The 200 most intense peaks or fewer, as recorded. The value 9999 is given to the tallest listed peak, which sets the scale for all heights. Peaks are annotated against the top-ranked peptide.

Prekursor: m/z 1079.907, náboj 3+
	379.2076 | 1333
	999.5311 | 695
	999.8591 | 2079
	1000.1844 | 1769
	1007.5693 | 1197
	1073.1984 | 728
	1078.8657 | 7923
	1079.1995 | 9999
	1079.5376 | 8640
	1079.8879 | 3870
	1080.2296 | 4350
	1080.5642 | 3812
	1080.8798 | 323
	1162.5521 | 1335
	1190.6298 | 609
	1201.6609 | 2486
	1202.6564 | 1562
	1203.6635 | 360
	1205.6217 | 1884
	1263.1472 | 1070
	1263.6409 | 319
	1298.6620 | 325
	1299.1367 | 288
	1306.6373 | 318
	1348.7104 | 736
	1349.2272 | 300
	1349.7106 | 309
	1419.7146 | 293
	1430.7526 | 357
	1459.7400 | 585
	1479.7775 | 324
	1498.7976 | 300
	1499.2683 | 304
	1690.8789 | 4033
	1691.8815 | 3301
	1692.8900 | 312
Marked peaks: 379.2076 (b3); 1007.5693 (y18-NH3(2+)); 1306.6373 (b10); 1348.7104 (y23(2+)); 1419.7146 (b11); 1479.7775 (y13); 1498.7976 (y25(2+)); 1690.8789 (y15); 1691.8815 (y15+i); 1692.8900 (y15+2i)
Rank 1: LQHYYQFQVVLKPNPANFQELYLGSLK (confidence 90%)
Modifications: none; Explained intensity: 18%; Backbone bonds with an ion: 7 of 26; Organism: Pseudomonas putida; Precursor neutral mass: 3236.699 Da; Stretches of unproven order: L1-Q2, Y5-V10, P13-N14, P15-K27

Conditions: Sampled organism(s): Pseudomonas putida KT2440. Conditions of this sample: strain: PaW85 (KT2440 isogenic); material: whole cells; genotype: truA deletion; medium: M9 glucose + casamino acids; time: mid-log phase. The enzyme used for digestion was trypsin. Tandem mass spectra were obtained on LTQ Orbitrap XL.